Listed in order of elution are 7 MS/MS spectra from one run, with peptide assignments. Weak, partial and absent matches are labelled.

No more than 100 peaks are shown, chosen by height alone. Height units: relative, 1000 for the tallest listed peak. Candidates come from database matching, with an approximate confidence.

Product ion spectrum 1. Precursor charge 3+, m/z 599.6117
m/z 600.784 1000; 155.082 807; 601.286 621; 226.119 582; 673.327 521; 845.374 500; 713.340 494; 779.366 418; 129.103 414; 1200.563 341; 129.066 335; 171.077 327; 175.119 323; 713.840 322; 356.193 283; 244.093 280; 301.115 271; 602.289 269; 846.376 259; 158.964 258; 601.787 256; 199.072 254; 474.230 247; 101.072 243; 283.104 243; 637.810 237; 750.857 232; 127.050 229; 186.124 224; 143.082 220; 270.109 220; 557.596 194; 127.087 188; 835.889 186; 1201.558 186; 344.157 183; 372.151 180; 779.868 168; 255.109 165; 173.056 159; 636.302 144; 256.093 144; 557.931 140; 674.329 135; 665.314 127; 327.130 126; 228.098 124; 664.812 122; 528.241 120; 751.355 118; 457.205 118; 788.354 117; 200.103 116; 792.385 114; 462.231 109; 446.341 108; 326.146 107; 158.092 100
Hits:
  GDAGAPGAP[+15.9949]GGKGDAGAP[+15.9949]GER, 70%
Precursor neutral mass: 1795.813 Da
Interpreted peaks:
175.119 y1
474.230 y4
673.327 y7
788.354 y8
845.374 y9
1200.563 y13
636.302 y14++
664.812 y15++
713.340 y16++
173.056 b2
244.093 b3
301.115 b4
372.151 b5
158.092 y1-NH3
344.157 y3-NH3
457.205 y4-NH3
528.241 y5-NH3
283.104 b4-H2O
200.103 int AGA
226.119 int GAP
228.098 int P[+15.9949]GG
356.193 int P[+15.9949]GGK
665.314 y15++ 13C
674.329 y7 13C
713.840 y16++ 13C
846.376 y9 13C
1201.558 y13 13C

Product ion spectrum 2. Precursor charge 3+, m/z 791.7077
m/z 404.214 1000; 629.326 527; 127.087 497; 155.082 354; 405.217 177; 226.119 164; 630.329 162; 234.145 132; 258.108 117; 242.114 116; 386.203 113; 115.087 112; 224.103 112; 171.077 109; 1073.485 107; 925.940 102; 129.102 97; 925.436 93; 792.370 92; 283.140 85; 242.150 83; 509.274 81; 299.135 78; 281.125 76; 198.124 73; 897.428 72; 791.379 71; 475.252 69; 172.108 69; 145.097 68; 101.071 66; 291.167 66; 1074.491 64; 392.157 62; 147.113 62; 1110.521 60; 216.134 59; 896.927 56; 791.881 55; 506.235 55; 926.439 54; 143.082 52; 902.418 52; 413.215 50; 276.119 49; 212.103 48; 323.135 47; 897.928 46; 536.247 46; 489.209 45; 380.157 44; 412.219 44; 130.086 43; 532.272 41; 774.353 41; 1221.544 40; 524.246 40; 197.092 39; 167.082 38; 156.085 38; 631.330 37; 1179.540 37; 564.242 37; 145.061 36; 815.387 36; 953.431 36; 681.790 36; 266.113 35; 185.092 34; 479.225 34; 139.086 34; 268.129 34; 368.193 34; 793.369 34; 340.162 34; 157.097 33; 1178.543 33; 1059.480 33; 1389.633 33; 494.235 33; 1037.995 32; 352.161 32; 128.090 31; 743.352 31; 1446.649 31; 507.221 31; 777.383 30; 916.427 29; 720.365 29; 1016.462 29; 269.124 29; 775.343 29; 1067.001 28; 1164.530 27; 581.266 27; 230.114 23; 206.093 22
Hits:
  GPSGPQGPGGPP[+15.9949]GP[+15.9949]KGNSGEPGAP[+15.9949]GSK, 35%
  GPSGPQGP[+15.9949]GGPP[+15.9949]GPKGNSGEPGAP[+15.9949]GSK, 15%
  GPSGPQGPGGP[+15.9949]P[+15.9949]GPKGNSGEPGAP[+15.9949]GSK, 15%
The peaks do not settle the modification site.
Precursor neutral mass: 2372.101 Da
Interpreted peaks for the first candidate:
147.113 y1
234.145 y2
291.167 y3
404.214 y4
475.252 y5
532.272 y6
629.326 y7
815.387 y9
902.418 y10
1016.462 y11
1073.485 y12
896.927 y20++
925.436 y21++
1037.995 y23++
155.082 b2
242.114 b3
299.135 b4
524.246 b6
581.266 b7
1059.480 b13
129.102 y1-H2O
130.086 y1-NH3
216.134 y2-H2O
386.203 y4-H2O
916.427 y21-H2O++
224.103 b3-H2O
281.125 b4-H2O
506.235 b6-H2O
507.221 b6-NH3
564.242 b7-NH3
774.353 b10-H2O
775.343 b10-NH3
127.087 a2
143.082 int P[+15.9949]G-CO
145.061 int SG
157.097 int PS-CO
167.082 int PS-H2O
171.077 int P[+15.9949]G
185.092 int PS
198.124 int PQ-CO
212.103 int GPG
226.119 int PQ
242.150 int P[+15.9949]K
258.108 int P[+15.9949]GS
268.129 int GPP[+15.9949]
269.124 int GPGG
283.140 int GPQ
340.162 int GPQG
412.219 int P[+15.9949]GP[+15.9949]K
413.215 int P[+15.9949]KGN
479.225 int PGGPP[+15.9949]G
494.235 int PQGPGG
509.274 int PP[+15.9949]GP[+15.9949]K
101.071 imm(Q)
128.090 a2 13C
156.085 b2 13C
405.217 y4 13C
630.329 y7 13C
631.330 y7 13C2
897.428 y20++ 13C
897.928 y20++ 13C2
925.940 y21++ 13C
926.439 y21++ 13C2
1074.491 y12 13C

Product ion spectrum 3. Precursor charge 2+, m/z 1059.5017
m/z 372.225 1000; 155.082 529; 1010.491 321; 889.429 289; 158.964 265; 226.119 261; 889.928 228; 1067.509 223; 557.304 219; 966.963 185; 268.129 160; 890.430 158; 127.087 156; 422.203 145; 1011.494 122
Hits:
  GEPGPP[+15.9949]GPAGFAGPP[+15.9949]GADGQPGAK, 30%
Precursor neutral mass: 2116.989 Da
Interpreted peaks:
372.225 y4
557.304 y6
1010.491 y11
1067.509 y12
889.429 y20++
127.087 int PG-CO
155.082 int PG
226.119 int QP
268.129 int GPP[+15.9949]
422.203 int PGPP[+15.9949]G
889.928 y20++ 13C
890.430 y20++ 13C2
1011.494 y11 13C

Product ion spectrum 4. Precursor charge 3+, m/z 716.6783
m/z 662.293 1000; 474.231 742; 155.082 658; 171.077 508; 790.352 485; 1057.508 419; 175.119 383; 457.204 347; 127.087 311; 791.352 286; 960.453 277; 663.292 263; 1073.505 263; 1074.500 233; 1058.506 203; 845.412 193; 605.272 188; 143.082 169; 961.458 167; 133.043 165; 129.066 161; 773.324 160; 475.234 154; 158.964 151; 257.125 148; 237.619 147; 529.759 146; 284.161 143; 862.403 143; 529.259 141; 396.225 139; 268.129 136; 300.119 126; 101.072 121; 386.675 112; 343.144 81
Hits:
  GAAGPP[+15.9949]GPP[+15.9949]GAAGTPGLQGMP[+15.9949]GER, 30%
Precursor neutral mass: 2147.013 Da
Interpreted peaks:
175.119 y1
474.231 y4
237.619 y4++
605.272 y5
662.293 y6
790.352 y7
960.453 y9
1057.508 y10
529.259 y10++
129.066 b2
257.125 b4
862.403 b11
457.204 y4-NH3
773.324 y7-NH3
386.675 y7-H2O++
1073.505 b14-H2O
101.072 a2
127.087 int GP-CO
143.082 int AA
155.082 int GP
171.077 int P[+15.9949]G
268.129 int GPP[+15.9949]
300.119 int P[+15.9949]GE
396.225 int PGLQ
475.234 y4 13C
529.759 y10++ 13C
663.292 y6 13C
791.352 y7 13C
961.458 y9 13C
1058.506 y10 13C
1074.500 b14-H2O 13C

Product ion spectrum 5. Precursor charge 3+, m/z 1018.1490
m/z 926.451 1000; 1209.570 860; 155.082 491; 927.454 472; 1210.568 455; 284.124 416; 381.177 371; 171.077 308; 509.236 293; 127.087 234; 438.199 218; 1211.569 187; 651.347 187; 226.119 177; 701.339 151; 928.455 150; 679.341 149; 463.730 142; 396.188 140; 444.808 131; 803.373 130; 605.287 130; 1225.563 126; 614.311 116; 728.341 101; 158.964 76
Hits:
  GLP[+15.9949]GP[+15.9949]PGAPGPQGFQGPP[+15.9949]GEPGEPGASGPMGPR, 15%
  GLP[+15.9949]GPP[+15.9949]GAPGPQGFQGP[+15.9949]PGEPGEPGASGPMGPR, 15%
The peaks do not settle the modification site.
Precursor neutral mass: 3051.425 Da
Interpreted peaks for the first candidate:
614.311 y6
701.339 y7
926.451 y10
463.730 y10++
1209.570 y13
605.287 y13++
803.373 y17++
679.341 b8
651.347 a8
127.087 int PG-CO
155.082 int PG
171.077 int P[+15.9949]G
226.119 int PQ
284.124 int P[+15.9949]GP[+15.9949]
381.177 int P[+15.9949]GP[+15.9949]P
396.188 int QGPP[+15.9949]
438.199 int P[+15.9949]GP[+15.9949]PG
509.236 int P[+15.9949]GP[+15.9949]PGA
927.454 y10 13C
928.455 y10 13C2
1210.568 y13 13C
1211.569 y13 13C2

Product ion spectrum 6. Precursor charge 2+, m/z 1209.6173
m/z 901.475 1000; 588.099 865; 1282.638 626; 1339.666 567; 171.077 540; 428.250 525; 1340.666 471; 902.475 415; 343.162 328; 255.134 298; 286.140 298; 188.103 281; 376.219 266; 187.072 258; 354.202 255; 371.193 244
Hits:
  GEVGLP[+15.9949]GLSGPVGPP[+15.9949]GNP[+15.9949]GANGLTGAK, 35%
Precursor neutral mass: 2417.220 Da
Interpreted peaks:
376.219 y4
901.475 y10
1282.638 y14
1339.666 y15
187.072 b2
286.140 b3
343.162 b4
171.077 int P[+15.9949]G
371.193 int P[+15.9949]GLS
902.475 y10 13C
1340.666 y15 13C

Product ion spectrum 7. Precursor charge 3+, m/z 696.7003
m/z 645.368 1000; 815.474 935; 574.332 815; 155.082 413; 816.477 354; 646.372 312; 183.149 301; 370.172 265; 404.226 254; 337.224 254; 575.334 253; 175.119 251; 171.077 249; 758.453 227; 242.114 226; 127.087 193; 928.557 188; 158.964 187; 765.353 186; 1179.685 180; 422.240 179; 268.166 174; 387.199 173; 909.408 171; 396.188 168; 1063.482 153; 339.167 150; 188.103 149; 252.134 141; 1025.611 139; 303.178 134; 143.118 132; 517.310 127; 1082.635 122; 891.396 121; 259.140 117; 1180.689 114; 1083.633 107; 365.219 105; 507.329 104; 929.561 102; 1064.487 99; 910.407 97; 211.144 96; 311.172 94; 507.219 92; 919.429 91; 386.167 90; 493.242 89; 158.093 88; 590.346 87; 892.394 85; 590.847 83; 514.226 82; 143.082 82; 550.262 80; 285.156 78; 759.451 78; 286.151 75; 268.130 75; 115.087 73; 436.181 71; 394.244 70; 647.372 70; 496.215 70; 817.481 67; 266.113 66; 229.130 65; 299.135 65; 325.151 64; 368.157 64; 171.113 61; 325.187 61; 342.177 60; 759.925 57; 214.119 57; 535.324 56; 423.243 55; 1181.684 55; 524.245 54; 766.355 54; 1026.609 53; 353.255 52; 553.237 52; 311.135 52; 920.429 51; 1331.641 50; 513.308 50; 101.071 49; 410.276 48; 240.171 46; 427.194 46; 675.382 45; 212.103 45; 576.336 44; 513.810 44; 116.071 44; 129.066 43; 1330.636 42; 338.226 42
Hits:
  GSP[+15.9949]GAQGPP[+15.9949]GAPGPLGIAGITGAR, 70%
Precursor neutral mass: 2087.079 Da
Interpreted peaks:
175.119 y1
303.178 y3
404.226 y4
517.310 y5
574.332 y6
645.368 y7
758.453 y8
815.474 y9
928.557 y10
1025.611 y11
513.308 y11++
1082.635 y12
1179.685 y13
590.346 y13++
386.167 b5
514.226 b6
909.408 b11
1063.482 b13
1330.636 b16
158.093 y1-NH3
229.130 y2-NH3
286.151 y3-NH3
387.199 y4-NH3
368.157 b5-H2O
496.215 b6-H2O
553.237 b7-H2O
891.396 b11-H2O
127.087 int GP-CO
129.066 int GA
143.082 int P[+15.9949]G-CO
143.118 int LG-CO
155.082 int GP
171.077 int P[+15.9949]G
171.113 int LG
183.149 int PL-CO
211.144 int PL
242.114 int P[+15.9949]GA
252.134 int PGP
268.130 int GPP[+15.9949]
268.166 int GPL
325.151 int GPP[+15.9949]G
325.187 int GPLG
339.167 int PP[+15.9949]GA
365.219 int PGPL
370.172 int P[+15.9949]GAQ
396.188 int QGPP[+15.9949]
422.240 int PGPLG
427.194 int P[+15.9949]GAQG
493.242 int PP[+15.9949]GAPG
524.245 int P[+15.9949]GAQGP
535.324 int PGPLGI
101.071 imm(Q)
423.243 int PGPLG 13C
513.810 y11++ 13C
575.334 y6 13C
576.336 y6 13C2
590.847 y13++ 13C
646.372 y7 13C
647.372 y7 13C2
759.451 y8 13C
816.477 y9 13C
817.481 y9 13C2
892.394 b11-H2O 13C
910.407 b11 13C
929.561 y10 13C
1026.609 y11 13C
1064.487 b13 13C
1083.633 y12 13C
1180.689 y13 13C
1181.684 y13 13C2
1331.641 b16 13C

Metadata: Taxonomy: Homo sapiens. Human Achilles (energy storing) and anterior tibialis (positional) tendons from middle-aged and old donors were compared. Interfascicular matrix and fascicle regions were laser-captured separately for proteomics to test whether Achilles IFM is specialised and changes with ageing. Experimental condition: material: Achilles tendon; extract: interfascicular matrix (laser capture). Proteolytic enzyme: trypsin. Acquisition was done on Q Exactive.